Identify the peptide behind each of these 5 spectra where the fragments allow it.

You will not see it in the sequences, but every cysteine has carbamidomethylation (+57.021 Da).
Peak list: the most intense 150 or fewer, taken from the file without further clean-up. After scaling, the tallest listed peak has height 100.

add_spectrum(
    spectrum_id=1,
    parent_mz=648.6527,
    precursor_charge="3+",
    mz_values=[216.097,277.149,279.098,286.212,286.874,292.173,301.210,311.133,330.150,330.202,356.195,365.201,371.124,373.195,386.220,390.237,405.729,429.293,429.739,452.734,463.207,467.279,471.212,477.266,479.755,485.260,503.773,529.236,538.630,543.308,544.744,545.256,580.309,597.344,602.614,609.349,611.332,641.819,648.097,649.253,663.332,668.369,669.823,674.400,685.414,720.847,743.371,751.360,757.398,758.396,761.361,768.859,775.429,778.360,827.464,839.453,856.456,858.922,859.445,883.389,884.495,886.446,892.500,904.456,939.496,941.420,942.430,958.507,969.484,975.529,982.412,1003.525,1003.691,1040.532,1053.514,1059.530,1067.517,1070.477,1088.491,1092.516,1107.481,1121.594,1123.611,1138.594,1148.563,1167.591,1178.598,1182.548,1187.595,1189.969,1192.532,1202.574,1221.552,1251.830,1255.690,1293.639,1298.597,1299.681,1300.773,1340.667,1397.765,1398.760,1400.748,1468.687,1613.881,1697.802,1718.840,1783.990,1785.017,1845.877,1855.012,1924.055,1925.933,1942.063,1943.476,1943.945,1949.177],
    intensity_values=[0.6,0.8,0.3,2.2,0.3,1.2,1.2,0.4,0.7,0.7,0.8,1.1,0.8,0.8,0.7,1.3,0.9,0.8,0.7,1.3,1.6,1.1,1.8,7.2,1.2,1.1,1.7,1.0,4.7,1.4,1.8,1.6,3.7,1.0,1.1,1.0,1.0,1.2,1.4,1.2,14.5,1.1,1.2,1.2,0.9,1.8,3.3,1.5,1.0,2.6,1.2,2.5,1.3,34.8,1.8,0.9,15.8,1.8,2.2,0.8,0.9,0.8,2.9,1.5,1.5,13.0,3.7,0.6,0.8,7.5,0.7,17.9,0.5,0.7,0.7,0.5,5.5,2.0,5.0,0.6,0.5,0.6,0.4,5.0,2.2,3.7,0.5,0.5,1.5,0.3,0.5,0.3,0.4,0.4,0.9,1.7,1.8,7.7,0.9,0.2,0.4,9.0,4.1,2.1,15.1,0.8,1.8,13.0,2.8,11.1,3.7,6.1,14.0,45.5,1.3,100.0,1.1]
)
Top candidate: VEK[hydroxyisobutyryl]HYLFYDGESVSGK (probable, 90%)
Elemental formula: C89H130N20O29; Residues the ladder does not order: V1-K3, V13-K16
What each peak is: 390.237 = y4; 477.266 = y5; 663.332 = y7; 778.360 = y8; 941.420 = y9; 471.212 = y9²⁺; 1088.491 = y10; 544.744 = y10²⁺; 751.360 = y13²⁺; 580.309 = b4; 743.371 = b5; 856.456 = b6; 1003.525 = b7; 669.823 = b10²⁺; 1070.477 = y10-H2O; 1697.802 = y14-H2O; 1148.563 = b8-H2O; 768.859 = b12-H2O²⁺; 975.529 = a7; 1943.945 = parent; 942.430 = y9+i

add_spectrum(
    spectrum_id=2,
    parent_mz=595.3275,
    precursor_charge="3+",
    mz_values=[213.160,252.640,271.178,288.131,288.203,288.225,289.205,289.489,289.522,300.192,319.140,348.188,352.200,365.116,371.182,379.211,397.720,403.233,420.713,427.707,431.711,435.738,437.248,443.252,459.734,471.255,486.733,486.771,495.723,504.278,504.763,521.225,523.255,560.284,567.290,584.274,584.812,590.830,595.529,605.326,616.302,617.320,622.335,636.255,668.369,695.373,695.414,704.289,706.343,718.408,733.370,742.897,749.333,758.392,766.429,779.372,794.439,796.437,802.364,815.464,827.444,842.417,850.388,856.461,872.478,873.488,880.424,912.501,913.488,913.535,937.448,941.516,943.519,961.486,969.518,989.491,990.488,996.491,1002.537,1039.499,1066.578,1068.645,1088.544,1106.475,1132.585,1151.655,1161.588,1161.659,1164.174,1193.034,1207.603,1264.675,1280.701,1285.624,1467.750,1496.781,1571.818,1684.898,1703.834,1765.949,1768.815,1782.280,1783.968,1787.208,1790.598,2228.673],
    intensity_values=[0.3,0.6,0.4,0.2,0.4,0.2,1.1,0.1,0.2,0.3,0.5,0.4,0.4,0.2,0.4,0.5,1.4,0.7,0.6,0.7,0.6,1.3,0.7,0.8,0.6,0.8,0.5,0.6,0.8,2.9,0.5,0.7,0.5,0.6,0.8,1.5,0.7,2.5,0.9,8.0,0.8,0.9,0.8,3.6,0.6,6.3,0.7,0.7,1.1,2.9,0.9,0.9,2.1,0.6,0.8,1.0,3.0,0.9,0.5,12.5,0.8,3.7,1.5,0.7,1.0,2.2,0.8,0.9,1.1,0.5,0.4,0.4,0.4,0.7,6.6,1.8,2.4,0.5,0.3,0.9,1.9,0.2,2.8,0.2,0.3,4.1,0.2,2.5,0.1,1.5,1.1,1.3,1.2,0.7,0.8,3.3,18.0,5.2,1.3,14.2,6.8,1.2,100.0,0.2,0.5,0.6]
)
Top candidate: VLSK[hydroxyisobutyryl]HNFGPITTDIR (favoured, 80%)
What each peak is: 288.203 = y2; 403.233 = y3; 504.278 = y4; 252.640 = y4²⁺; 605.326 = y5; 718.408 = y6; 815.464 = y7; 872.478 = y8; 742.897 = y12²⁺; 1571.818 = y13; 1684.898 = y14; 213.160 = b2; 300.192 = b3; 912.501 = b7; 969.518 = b8; 1066.578 = b9; 1280.701 = b11; 1496.781 = b13; 271.178 = y2-NH3; 1467.750 = y12-NH3; 941.516 = a8; 1783.968 = parent; 319.140 = int(NFG)

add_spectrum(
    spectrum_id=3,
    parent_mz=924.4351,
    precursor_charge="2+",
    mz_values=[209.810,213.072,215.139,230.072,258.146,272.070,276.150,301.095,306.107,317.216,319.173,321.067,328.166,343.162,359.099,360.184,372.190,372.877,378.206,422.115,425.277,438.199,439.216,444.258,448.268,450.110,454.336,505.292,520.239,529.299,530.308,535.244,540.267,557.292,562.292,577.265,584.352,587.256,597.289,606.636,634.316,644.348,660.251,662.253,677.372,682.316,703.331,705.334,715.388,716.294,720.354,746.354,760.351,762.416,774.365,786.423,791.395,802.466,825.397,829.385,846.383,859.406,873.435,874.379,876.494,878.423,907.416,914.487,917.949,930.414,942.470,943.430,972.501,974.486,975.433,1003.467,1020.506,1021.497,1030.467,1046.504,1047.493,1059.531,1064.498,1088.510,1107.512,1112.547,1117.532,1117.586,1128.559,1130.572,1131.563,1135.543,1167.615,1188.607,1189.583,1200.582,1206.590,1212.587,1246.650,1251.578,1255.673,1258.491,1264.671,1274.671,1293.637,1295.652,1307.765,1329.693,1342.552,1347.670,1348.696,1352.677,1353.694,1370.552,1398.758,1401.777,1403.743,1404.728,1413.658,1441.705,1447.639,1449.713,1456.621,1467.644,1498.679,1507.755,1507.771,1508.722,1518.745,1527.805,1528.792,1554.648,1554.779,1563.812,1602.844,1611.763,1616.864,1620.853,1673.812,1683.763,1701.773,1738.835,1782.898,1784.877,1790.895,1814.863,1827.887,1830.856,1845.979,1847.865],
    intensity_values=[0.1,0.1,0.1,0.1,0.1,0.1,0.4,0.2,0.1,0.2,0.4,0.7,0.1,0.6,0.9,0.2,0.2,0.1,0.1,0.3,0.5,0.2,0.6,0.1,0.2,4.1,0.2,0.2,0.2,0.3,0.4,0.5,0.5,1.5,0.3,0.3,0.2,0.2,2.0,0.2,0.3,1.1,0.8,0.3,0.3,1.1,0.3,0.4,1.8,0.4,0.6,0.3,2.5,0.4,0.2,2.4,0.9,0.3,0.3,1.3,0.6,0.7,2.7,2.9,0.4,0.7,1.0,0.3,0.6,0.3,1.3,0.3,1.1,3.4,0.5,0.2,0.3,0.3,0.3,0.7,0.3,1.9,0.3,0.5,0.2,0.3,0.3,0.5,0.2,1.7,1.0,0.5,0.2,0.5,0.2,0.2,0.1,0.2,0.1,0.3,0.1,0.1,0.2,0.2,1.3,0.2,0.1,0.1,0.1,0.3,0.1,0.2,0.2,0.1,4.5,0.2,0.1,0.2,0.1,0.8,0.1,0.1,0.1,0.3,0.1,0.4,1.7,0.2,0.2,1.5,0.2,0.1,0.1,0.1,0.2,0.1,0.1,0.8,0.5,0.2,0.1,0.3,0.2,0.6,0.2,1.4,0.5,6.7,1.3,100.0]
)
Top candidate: CCEPLK[hydroxyisobutyryl]TLYGTYEK (uncertain, 40%)
What each peak is: 439.216 = y3; 540.267 = y4; 597.289 = y5; 760.351 = y6; 873.435 = y7; 974.486 = y8; 1188.607 = y9; 1398.758 = y11; 1527.805 = y12; 321.067 = b2; 450.110 = b3; 660.251 = b5; 874.379 = b6; 975.433 = b7; 1088.510 = b8; 1251.578 = b9; 705.334 = b11²⁺; 1701.773 = b13; 258.146 = y2-H2O; 1683.763 = b13-H2O; 422.115 = a3; 846.383 = a6; 1847.865 = parent

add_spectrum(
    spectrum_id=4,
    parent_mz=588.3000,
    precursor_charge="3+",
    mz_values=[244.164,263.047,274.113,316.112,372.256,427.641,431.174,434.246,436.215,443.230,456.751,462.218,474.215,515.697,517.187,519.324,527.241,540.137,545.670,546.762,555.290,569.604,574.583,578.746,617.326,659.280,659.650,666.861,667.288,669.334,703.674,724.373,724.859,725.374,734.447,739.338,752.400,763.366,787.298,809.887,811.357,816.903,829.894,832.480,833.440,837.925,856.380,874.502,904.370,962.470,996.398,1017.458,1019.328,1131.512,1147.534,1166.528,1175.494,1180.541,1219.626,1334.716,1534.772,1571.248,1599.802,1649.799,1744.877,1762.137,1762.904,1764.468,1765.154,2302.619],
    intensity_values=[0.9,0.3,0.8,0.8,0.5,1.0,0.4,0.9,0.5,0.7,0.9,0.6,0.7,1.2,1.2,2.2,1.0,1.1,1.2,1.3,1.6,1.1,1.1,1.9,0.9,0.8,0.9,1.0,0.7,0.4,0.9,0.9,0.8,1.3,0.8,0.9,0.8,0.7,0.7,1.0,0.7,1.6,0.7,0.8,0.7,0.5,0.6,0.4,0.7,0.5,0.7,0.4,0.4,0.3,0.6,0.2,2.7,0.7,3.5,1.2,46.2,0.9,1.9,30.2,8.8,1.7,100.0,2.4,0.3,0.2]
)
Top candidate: IDSDLDNEQK[hydroxyisobutyryl]FKPK (outside chance, 35%)
What each peak is: 244.164 = y2; 372.256 = y3; 519.324 = y4; 1219.626 = y9; 666.861 = y10²⁺; 724.373 = y11²⁺; 1534.772 = y12; 1649.799 = y13; 431.174 = b4

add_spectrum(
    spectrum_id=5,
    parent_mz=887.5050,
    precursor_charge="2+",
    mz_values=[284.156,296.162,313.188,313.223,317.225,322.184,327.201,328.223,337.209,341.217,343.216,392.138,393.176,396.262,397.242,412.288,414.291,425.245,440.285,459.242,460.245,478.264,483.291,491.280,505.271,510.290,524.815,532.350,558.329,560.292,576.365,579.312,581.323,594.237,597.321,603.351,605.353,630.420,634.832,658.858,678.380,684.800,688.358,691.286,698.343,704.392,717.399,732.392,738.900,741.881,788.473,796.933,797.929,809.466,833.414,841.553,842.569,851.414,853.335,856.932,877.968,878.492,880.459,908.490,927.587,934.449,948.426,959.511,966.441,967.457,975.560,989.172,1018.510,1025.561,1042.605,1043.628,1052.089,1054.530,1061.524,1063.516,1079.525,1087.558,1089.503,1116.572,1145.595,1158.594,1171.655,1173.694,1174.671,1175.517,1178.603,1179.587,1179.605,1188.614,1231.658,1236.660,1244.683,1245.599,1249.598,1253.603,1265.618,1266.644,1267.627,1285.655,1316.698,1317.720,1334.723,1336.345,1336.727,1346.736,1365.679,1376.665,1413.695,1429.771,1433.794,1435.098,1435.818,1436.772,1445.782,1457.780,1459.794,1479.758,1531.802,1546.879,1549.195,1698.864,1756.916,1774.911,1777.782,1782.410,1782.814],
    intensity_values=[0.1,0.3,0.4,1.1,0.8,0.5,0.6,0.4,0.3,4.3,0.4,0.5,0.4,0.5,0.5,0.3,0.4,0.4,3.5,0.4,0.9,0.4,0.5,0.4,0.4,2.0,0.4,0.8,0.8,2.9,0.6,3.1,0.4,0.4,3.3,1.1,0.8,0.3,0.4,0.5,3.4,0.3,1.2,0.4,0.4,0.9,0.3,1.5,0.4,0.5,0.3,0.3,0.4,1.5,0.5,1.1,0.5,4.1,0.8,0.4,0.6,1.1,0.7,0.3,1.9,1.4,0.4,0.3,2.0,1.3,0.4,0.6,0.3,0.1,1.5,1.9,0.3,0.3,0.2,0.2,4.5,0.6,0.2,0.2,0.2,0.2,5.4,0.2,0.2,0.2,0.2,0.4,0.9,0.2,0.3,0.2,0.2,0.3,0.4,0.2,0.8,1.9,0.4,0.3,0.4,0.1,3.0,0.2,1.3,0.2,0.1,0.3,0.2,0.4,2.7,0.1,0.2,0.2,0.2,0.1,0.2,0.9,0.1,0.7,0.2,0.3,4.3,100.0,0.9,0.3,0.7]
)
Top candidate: GGLIVYEDSPLVK[hydroxyisobutyryl]AVK (outside chance, 35%)
What each peak is: 630.420 = y5; 927.587 = y8; 1042.605 = y9; 1171.655 = y10; 1334.723 = y11; 1433.794 = y12; 717.399 = y12²⁺; 1546.879 = y13; 341.217 = b4; 440.285 = b5; 603.351 = b6; 732.392 = b7; 934.449 = b9; 1457.780 = b13; 1316.698 = y11-H2O; 658.858 = y11-H2O²⁺; 313.223 = a4; 412.288 = a5; 704.392 = a7; 878.492 = parent-H2O²⁺

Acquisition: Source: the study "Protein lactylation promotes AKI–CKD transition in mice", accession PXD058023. Species sampled: Mus musculus. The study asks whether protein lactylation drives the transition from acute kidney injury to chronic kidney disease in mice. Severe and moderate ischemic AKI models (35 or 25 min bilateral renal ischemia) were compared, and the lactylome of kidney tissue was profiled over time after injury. Proteins were digested with trypsin. The spectra were recorded on timsTOF Pro. Where isotope peaks gave a fragment's charge, it was converted to its singly charged m/z.